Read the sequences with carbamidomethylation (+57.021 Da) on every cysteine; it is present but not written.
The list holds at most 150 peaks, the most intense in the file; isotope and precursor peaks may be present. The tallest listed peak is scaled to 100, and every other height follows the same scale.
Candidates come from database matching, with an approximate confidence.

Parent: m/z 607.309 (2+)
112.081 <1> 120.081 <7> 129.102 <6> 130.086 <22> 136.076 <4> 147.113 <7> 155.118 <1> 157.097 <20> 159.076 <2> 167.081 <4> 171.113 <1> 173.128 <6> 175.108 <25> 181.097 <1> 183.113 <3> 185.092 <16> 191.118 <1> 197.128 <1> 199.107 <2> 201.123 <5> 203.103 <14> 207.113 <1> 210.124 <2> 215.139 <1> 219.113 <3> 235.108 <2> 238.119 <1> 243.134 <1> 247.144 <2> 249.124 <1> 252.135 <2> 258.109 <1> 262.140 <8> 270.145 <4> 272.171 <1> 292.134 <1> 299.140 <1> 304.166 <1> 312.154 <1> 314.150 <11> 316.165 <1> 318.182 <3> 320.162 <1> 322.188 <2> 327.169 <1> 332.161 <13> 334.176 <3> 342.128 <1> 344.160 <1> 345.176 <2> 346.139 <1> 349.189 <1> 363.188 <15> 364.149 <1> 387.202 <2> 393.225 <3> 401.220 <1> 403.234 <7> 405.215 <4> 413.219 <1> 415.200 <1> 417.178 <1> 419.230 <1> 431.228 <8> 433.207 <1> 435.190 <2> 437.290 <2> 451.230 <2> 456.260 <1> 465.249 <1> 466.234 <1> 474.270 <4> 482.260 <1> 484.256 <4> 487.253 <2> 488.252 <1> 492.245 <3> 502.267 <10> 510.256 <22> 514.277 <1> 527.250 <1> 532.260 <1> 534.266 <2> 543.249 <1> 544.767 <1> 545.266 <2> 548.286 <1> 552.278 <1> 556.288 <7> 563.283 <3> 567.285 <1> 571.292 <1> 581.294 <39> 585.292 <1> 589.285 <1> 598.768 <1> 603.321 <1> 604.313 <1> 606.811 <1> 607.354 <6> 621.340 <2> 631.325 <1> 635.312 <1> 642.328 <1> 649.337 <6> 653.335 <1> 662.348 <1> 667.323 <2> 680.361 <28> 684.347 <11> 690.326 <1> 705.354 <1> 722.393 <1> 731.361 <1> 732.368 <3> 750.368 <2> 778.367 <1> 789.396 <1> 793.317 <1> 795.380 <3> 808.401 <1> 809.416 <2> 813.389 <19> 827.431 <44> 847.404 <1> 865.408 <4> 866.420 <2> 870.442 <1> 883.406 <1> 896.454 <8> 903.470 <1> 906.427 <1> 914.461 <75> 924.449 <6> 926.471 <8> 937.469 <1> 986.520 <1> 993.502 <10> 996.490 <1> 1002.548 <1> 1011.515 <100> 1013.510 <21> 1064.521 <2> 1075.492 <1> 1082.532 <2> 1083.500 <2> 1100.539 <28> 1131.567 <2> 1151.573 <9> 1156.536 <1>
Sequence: TTPSFVAFTDK 0.99
Molecular formula: C56H84N12O18; Backbone bonds with an ion: 9 of 10; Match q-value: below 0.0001; Order not fixed by the main ion series: none
Ions assigned: 120.081 (imm. F), 129.102 (y1-18), 130.086 (y1-17), 147.113 (y1), 171.113 (int VA), 175.108 (a2), 181.097 (int TP-18), 185.092 (b2-18), 191.118 (int AF-28), 199.107 (int TP), 203.103 (b2), 207.113 (int SF-28), 219.113 (int AF), 235.108 (int SF), 247.144 (int FV), 249.124 (int FT), 262.140 (y2), 314.150 (int PSF-18), 316.165 (int SFV-18), 318.182 (int FVA), 320.162 (int AFT), 332.161 (int PSF), 334.176 (int SFV), 345.176 (y3-18), 346.139 (int FTD-18), 363.188 (y3), 364.149 (int FTD), 405.215 (y7-18^2), 419.230 (int VAFT), 431.228 (int PSFV), 433.207 (int TPSF), 435.190 (int AFTD), 465.249 (int FVAF), 492.245 (y4-18), 502.267 (int PSFVA), 510.256 (y4), 563.283 (y5-18), 581.294 (y5), 649.337 (int PSFVAF), 662.348 (y6-18), 680.361 (y6), 809.416 (y7-18), 827.431 (y7), 896.454 (y8-18), 914.461 (y8), 993.502 (y9-18), 1011.515 (y9)

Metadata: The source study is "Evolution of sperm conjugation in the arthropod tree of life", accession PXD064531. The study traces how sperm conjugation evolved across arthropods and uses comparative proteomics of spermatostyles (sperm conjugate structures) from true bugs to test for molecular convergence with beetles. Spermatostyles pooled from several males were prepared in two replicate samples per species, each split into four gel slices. Digestion enzyme: trypsin. The experiment used Orbitrap Fusion Lumos as its mass spectrometer.